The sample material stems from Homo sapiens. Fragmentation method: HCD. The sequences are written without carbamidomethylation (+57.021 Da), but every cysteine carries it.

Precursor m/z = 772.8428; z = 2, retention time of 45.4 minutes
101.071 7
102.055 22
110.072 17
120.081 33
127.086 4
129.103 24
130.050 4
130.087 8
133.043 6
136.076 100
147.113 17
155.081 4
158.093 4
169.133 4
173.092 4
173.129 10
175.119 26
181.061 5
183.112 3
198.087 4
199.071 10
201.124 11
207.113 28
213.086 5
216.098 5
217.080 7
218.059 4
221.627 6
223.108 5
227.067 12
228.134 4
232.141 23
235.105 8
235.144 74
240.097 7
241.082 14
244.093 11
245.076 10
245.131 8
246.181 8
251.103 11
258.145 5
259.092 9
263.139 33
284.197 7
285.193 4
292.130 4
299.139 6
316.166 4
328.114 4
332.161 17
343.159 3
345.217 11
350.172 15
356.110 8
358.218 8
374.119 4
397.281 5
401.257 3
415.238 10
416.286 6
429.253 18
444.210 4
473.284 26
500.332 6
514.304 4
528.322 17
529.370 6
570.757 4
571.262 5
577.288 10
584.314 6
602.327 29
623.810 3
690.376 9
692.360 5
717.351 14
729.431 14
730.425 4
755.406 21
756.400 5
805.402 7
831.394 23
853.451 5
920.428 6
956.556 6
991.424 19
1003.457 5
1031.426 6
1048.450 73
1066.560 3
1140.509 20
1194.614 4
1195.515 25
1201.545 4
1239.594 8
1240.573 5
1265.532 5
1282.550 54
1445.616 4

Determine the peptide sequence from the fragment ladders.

Precursor m/z 772.8428, charge 2+, neutral mass 1543.671 Da.

y ions read from the C-terminal end; the starting point is water plus a proton (19.018):
y1 175.119: +156.101 = R
y2 232.141: +57.022 = G
y(n) 473.284: +241.143 = perhaps L/I + Q (order unknown)
y(n) 602.327: +129.043 = E
y(n) 717.351: +115.024 = D
y(n) 831.394: +114.043 = N
y(n) 991.424: +160.030 = C(+57.02)
y(n) 1048.450: +57.026 = G
y(n) 1195.515: +147.065 = F
y(n) 1282.550: +87.035 = S
y(n) 1445.616: +163.066 = Y
Between the last y ion and the whole peptide (MH+): 99.06 = V

b ladder as read from the N-terminus, with a proton (1.007) as the base:
b2 263.139: +262.132 = perhaps V + Y (order unknown)
b3 350.172: +87.033 = S

What the steps support is VYSFGCNDE[241.143 Da]GR; they leave the rest open.

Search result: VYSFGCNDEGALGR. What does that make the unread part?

GAL weighs 241.143, for the gap of 241.143.
The peptide's calculated mass is 1543.673 Da.

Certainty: very high, 99%
Interpreted peaks:
102.055 immonium E
120.081 immonium F
133.043 immonium C(cam)
136.076 immonium Y
158.093 y1-NH3
175.119 y1
217.080 internal-DE-CO
218.059 internal-GC
223.108 internal-YS-CO
227.067 internal-DE-H2O
232.141 y2
235.144 a2
245.076 internal-DE
245.131 b2-H2O
251.103 internal-YS
263.139 b2
292.130 internal-SFG
332.161 b3-H2O
350.172 b3
473.284 y5
584.314 y6-H2O
602.327 y6
717.351 y7
831.394 y8
991.424 y9
1031.426 y10-NH3
1048.450 y10
1195.515 y11
1265.532 y12-NH3
1282.550 y12
1445.616 y13